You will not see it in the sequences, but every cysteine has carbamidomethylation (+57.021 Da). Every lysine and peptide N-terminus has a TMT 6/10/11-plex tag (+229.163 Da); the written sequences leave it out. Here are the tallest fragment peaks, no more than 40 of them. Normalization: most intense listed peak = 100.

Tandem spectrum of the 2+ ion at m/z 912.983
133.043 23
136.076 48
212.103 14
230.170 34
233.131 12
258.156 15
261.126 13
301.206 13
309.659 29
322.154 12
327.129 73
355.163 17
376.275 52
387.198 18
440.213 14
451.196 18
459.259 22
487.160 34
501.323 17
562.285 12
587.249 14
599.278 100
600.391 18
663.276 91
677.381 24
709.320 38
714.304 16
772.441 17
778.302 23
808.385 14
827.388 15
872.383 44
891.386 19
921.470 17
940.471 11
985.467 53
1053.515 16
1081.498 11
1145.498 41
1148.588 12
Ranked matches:
* ASLVGDFNDWDK	99%
Modified residues: only the fixed ones
Monoisotopic mass: 1823.9460 Da
Matched intensity: 18%
Bonds covered: 6 of 11
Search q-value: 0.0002
Protein: Glycoside hydrolase (DQK91_09300, A0A6P1ZKJ4)
Species: Oceanidesulfovibrio marinus
Precursor neutral mass: 1823.951 Da
Residues the ladder does not order: S2-L3, G5-D6, F7-D9, W10-D11
Peak labels: y1 at 376.275 | y3 at 677.381 | y6 at 1053.515 | b1 at 301.206 | b3 at 501.323 | b4 at 600.391 | b6 at 772.441 | tag ion at 230.170

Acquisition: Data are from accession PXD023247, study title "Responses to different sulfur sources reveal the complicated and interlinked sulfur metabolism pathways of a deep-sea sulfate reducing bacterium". The biological material was derived from Oceanidesulfovibrio marinus. Conditions of this sample: run type: fraction series; strain: CS1; material: cells. Cleavage enzyme: trypsin. The instrument in this experiment was Q Exactive Plus; ions were fragmented by HCD.